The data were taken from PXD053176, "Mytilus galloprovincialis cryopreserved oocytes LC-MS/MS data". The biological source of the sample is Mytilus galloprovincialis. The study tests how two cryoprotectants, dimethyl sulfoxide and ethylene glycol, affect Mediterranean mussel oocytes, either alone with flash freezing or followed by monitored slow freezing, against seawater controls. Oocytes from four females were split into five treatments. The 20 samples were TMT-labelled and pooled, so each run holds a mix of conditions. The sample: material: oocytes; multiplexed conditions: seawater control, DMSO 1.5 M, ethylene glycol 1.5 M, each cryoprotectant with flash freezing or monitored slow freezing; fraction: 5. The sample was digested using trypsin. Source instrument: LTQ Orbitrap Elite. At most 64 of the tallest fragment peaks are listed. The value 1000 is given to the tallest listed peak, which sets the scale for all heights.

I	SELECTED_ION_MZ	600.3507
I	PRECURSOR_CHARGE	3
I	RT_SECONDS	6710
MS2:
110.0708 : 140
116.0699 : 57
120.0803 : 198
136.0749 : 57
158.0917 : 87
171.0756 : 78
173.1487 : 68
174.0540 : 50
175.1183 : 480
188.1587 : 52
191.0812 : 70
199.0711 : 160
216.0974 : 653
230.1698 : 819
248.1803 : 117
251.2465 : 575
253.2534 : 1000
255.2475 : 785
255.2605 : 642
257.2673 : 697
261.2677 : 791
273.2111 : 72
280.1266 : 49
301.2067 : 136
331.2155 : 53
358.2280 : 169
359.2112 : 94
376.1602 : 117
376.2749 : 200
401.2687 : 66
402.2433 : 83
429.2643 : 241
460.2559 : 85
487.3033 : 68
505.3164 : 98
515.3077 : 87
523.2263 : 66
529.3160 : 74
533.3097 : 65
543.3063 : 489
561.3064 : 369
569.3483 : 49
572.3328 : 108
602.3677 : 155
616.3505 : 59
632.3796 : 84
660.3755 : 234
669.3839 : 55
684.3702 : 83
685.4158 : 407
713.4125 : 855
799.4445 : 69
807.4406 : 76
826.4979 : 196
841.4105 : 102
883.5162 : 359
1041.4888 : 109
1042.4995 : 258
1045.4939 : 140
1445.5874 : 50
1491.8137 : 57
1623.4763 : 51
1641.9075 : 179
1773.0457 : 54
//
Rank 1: (+229.16)-AGANGLLGVNTPEK(+229.16) (prob. 0.99)
Monoisotopic mass: 1798.0354 Da; Bond coverage: 10 of 13; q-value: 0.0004; Protein match: Acyl-CoA dehydrogenase/oxidase N-terminal domain-containing protein (MGAL_10B044758, A0A8B6CNH5); Protein positions: 100-113; Observed mass: 1798.030 Da
Ion assignments: b6 = 713.4125; whole tag = 230.1698; b4 = 543.3063; a6 = 685.4158; b8 = 883.5162; b3 = 429.2643; y1 = 376.2749; b7 = 826.4979; b2 = 358.2280; y3 = 602.3677; b1 = 301.2067; y2 = 505.3164; a1 = 273.2111; y5-H2O = 799.4445; y2-H2O = 487.3033; a3 = 401.2687